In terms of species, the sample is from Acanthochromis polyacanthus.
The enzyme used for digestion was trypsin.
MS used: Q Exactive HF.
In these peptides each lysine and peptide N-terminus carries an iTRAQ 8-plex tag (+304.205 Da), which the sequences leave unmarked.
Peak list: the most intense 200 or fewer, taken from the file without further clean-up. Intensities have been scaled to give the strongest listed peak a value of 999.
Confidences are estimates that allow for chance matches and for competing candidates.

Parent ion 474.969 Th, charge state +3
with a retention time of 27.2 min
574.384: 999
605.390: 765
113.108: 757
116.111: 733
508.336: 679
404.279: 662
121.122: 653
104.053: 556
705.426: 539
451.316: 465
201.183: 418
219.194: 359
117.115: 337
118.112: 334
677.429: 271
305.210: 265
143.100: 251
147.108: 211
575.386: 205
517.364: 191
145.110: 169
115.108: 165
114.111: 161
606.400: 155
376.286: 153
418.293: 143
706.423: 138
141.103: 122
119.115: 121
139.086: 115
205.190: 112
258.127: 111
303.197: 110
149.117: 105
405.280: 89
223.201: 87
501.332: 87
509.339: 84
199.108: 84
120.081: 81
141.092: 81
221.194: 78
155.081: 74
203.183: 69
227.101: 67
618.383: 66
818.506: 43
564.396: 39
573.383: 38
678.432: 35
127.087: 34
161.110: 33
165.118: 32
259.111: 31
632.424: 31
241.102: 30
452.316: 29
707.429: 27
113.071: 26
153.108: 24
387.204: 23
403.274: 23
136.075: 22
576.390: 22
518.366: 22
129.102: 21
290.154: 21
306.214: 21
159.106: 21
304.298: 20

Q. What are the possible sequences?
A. VIGMLPGK
Assignment confidence: firm, 99%

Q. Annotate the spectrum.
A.
Imm-M: 104.053
reporter: 113.108
reporter: 114.111
reporter: 115.108
reporter: 116.111
reporter: 117.115
reporter: 118.112
reporter: 119.115
reporter: 121.122
PG-CO internal: 127.087
PG internal: 155.081
y3(2+): 303.197
intact tag: 305.210
intact tag iso1: 306.214
a1: 376.286
b1: 404.279
b1 iso1: 405.280
y1: 451.316
y1 iso1: 452.316
y2: 508.336
y2 iso1: 509.339
b2: 517.364
b2 iso1: 518.366
b3: 574.384
b3 iso1: 575.386
b3 iso2: 576.390
y3: 605.390
a4: 677.429
a4 iso1: 678.432
b4: 705.426
b4 iso1: 706.423
b4 iso2: 707.429
b5: 818.506

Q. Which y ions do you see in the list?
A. y1, y2 and y3.

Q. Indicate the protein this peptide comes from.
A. Sodium/potassium-transporting ATPase subunit beta (A0A3Q1G192), residues 179 to 186; the same sequence is also encoded elsewhere (other genes: 1).

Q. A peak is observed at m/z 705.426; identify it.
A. You are looking at b4 at m/z 705.426, which corresponds to the first 4 residues (VIGM), charge 1+.

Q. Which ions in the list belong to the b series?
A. b1, b2, b3, b4 and b5.